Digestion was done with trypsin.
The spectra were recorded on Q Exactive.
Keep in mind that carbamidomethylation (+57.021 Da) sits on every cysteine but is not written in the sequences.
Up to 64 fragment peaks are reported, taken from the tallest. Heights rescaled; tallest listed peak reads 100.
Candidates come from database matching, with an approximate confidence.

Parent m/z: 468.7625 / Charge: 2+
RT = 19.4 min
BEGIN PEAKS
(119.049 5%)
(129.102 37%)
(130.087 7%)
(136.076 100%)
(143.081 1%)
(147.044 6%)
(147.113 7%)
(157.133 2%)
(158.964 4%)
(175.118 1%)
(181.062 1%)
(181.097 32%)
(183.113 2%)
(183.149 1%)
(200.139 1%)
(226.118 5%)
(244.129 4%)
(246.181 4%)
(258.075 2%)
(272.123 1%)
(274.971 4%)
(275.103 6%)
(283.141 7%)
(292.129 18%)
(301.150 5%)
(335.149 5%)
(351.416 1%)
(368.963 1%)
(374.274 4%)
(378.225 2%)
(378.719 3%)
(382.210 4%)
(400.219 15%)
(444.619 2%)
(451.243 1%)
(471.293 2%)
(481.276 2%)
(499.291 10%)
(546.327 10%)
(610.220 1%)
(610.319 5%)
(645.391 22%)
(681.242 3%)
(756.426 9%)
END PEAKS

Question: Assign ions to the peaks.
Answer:
- y1 +K, 147.113
- y2 +V, 246.181
- y3 +K, 374.274
- y5 +GD, 546.327
- y6 +V, 645.391
- b2 +YQ, 292.129
- y1-H2O, 129.102
- y1-NH3, 130.087
- y4-H2O, 471.293
- y7-NH3, 756.426
- y7-H2O++, 378.225
- y7-NH3++, 378.719
- b2-NH3, 275.103
- int(DK), 244.129
- int(VGD), 272.123
- int(GDK), 301.150
- int(VGDK), 400.219
- Imm-Y, 136.076

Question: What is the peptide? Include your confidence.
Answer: YQVGDKVK
Reliability: 99%

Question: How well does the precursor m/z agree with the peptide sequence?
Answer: Calculation gives m/z 468.7611, hence an error of +3.0 ppm.

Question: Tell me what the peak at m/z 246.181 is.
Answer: m/z 246.181 = y2; the last 2 residues (VK), charge 1+.